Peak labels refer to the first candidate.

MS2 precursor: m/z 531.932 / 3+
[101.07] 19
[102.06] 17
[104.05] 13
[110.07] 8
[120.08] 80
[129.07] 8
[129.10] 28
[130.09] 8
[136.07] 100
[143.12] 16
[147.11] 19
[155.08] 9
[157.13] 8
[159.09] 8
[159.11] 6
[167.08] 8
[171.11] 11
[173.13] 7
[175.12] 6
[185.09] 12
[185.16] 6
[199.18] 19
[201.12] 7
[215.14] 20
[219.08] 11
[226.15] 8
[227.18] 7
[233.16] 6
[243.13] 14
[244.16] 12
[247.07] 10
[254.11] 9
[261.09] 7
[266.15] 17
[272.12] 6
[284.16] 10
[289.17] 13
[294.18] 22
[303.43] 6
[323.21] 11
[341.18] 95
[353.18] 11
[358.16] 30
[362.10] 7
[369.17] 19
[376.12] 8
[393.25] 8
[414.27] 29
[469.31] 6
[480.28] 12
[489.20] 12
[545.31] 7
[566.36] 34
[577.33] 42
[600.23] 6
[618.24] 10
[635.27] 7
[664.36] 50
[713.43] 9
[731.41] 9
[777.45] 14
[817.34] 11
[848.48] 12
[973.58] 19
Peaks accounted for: Q immonium (101.07); E immonium (102.06); M immonium (104.05); F immonium (120.08); y1-H2O (129.10); y1-NH3 (130.09); y1 (147.11); a2 (215.14); b2 (243.13); internal SPS-H2O (254.11); internal PSV-H2O (266.15); internal SPS (272.12); internal PSV (284.16); y5²⁺ (289.17); y2 (294.18); b3 (358.16); internal EDM (376.12); y3 (393.25); y4 (480.28); b4 (489.20); y5 (577.33); b5-H2O (600.23); b5 (618.24); y6 (664.36); y7 (777.45); b7 (817.34); y8 (848.48)
Best match: LEDMEQALSPSVFK
Posterior probability: 99%
Next best: none
Intensity explained: 47%
Bonds covered: 12 of 13
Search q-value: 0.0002
Source protein: Plasma protease C1 inhibitor (SERPING1, P05155)
Measured neutral mass: 1592.774 Da
Order taken from the database: L1-E2

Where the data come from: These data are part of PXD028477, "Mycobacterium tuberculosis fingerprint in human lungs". The study covers Homo sapiens and Mycobacterium tuberculosis H37Rv. Conditions of this sample: material: exhaled breath condensate; extract: total protein, trypsin digest. Digestion protease: trypsin. The instrument used was Q Exactive HF-X.